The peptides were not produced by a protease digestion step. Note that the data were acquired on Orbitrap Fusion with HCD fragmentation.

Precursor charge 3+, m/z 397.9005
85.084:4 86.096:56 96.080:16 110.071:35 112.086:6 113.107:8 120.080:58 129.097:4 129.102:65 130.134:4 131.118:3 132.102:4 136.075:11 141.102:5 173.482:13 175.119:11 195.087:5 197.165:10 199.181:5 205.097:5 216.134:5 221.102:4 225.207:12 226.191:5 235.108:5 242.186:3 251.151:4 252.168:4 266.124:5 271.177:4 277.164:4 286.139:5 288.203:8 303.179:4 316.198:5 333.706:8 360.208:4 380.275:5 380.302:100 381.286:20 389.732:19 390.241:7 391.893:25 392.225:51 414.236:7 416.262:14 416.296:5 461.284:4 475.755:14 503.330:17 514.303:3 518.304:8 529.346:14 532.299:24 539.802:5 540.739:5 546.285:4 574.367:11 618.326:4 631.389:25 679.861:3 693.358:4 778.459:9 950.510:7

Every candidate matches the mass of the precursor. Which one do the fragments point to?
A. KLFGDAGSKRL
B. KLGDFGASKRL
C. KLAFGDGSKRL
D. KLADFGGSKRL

KLGDFGASKRL, choice B. Number of matched b and y ions: 11 for A, 16 for B, 9 for C and 9 for D.

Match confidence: 0.99
Fragment assignments: y1 (132.102), y2 (288.203), y3 (416.296), y4 (503.330), y4²⁺ (252.168), y5 (574.367), y6 (631.389), y6²⁺ (316.198), y7 (778.459), y7²⁺ (389.732), y9 (950.510), y9²⁺ (475.755), y10²⁺ (532.299), b2 (242.186), b4 (414.236), b6 (618.326), y2-NH3 (271.177), b3-H2O²⁺ (141.102), precursor-H2O³⁺ (391.893), precursor-NH3³⁺ (392.225), int FG (205.097), int SK (216.134), int LGD (286.139), imm L/I (86.096), imm R-NH3 (112.086), imm F (120.080)